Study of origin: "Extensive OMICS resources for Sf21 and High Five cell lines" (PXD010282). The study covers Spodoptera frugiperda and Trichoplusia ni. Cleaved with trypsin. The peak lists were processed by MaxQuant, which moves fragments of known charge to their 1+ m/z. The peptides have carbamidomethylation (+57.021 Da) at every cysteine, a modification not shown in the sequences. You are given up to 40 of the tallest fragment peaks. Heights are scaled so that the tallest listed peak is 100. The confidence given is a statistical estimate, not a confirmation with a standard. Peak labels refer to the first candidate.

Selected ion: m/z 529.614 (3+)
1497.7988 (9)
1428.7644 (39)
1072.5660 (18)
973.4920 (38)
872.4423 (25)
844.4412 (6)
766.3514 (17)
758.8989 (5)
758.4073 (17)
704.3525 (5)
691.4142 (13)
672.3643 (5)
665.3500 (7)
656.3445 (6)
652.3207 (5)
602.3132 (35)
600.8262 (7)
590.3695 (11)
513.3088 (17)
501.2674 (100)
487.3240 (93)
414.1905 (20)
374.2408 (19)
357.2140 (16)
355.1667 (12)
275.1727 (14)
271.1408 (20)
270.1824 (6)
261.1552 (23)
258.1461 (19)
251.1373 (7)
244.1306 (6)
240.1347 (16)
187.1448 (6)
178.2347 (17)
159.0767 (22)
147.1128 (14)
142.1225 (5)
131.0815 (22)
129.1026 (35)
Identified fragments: {"y1 +K": 147.1128, "y2 +Q": 275.1727, "y4 +PE": 501.2674, "y4^2": 251.1373, "y5 +T": 602.3132, "y7 +EL": 844.4412, "y8 +E": 973.4920, "y9 +V": 1072.5660, "y10^2 +K": 600.8262, "y11^2 +E": 665.3500, "y12 +V": 1428.7644, "y13^2 +S": 758.4073, "b2 +AS": 159.0767, "b3 +V": 258.1461, "b8": 872.4423, "y1-18": 129.1026, "y11-18^2": 656.3445, "y13-18": 1497.7988, "b3-18": 240.1347, "a2": 131.0815, "int VEK": 357.2140}
Suggested sequence: ASVEKVEELTPEQK (prob. 0.99)
Elemental formula: C68H115N17O26
Bond coverage: 12 of 13
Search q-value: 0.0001
Protein match: Eukaryotic translation initiation factor 3 subunit J (LOC113505388, A0A7E5WTG1)
Species: Trichoplusia ni
Neutral mass: 1585.820 Da